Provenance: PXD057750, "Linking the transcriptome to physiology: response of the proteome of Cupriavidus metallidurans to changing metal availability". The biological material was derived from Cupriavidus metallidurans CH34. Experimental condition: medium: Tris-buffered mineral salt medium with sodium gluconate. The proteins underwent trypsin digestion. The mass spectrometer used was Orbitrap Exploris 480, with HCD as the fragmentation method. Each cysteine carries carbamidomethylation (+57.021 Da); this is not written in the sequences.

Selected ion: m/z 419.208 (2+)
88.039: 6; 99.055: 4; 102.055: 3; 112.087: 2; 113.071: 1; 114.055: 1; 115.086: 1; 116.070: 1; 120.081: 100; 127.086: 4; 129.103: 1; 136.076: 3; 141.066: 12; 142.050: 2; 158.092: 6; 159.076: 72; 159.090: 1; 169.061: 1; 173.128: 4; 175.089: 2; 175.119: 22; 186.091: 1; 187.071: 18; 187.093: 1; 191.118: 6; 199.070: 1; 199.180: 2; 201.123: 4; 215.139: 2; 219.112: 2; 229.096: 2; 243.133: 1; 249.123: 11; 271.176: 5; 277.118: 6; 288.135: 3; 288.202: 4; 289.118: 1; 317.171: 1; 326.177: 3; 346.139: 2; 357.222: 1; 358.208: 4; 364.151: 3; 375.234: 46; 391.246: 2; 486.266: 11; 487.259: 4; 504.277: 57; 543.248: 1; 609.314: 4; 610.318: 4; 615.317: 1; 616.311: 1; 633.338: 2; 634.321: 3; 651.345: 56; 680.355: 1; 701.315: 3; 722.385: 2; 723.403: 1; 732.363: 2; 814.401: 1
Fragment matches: y1 +R = 175.12 | y2 +L = 288.20 | y3 +S = 375.23 | y4 +E = 504.28 | y5 +F = 651.35 | y5^2+ = 326.18 | y6 +A = 722.39 | b2 +DA = 187.07 | y1-17 = 158.09 | y2-17 = 271.18 | y3-18 = 357.22 | y3-17 = 358.21 | y4-18 = 486.27 | y5-18 = 633.34 | y5-17 = 634.32 | y5-18^2+ = 317.17 | b2-18 = 169.06 | a1 = 88.04 | a2 = 159.08 | internal SL-28 = 173.13 | internal AF-28 = 191.12 | internal SL = 201.12 | internal AF = 219.11 | internal FE-28 = 249.12 | internal FE = 277.12 | internal FES-18 = 346.14 | internal FES = 364.15 | imm. E = 102.06 | imm. R-17 = 112.09 | imm. F = 120.08
First choice: DAFESLR
Certainty: confident
Chemical formula: C36H56N10O13 | Calculated mass: 836.4028 Da | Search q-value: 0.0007 | Precursor neutral mass: 836.401 Da | Residues whose order the peaks leave open: none